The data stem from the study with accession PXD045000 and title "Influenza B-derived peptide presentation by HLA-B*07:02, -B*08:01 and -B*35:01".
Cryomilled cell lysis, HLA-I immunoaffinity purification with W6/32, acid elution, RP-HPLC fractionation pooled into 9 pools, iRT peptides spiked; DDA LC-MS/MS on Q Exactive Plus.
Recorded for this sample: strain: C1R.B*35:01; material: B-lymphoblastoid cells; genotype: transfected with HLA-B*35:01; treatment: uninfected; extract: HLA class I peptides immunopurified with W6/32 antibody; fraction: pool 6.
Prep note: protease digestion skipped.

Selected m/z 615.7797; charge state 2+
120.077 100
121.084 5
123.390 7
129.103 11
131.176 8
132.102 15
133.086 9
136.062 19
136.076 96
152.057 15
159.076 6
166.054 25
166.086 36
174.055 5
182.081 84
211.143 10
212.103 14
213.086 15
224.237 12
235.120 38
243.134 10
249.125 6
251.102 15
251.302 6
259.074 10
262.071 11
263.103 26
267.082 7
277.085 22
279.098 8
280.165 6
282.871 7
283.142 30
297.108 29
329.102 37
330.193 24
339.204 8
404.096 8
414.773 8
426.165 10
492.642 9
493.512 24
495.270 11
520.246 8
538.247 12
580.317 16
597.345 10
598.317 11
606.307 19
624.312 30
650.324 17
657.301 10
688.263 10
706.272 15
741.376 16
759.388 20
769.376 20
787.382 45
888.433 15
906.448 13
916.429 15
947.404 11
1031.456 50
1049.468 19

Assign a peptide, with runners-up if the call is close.
HPLFEYFDY
Estimated probability: 0.99
Could also be: none

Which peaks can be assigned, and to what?
Y immonium = 136.076, y1 = 182.081, b8-H2O = 1031.456, b6 = 787.382, b2 = 235.120, b5 = 624.312, y2 = 297.108, b3-H2O = 330.193, b6-H2O = 769.376, b5-H2O = 606.307, b8 = 1049.468, b7-H2O = 916.429, b4 = 495.270, y3-H2O = 426.165, y2-H2O = 279.098

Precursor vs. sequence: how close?
By calculation the m/z is 615.7769, which means an error of +4.5 ppm.

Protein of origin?
Vacuolar protein sorting-associated protein 35 (VPS35, Q96QK1), residues 422 to 430.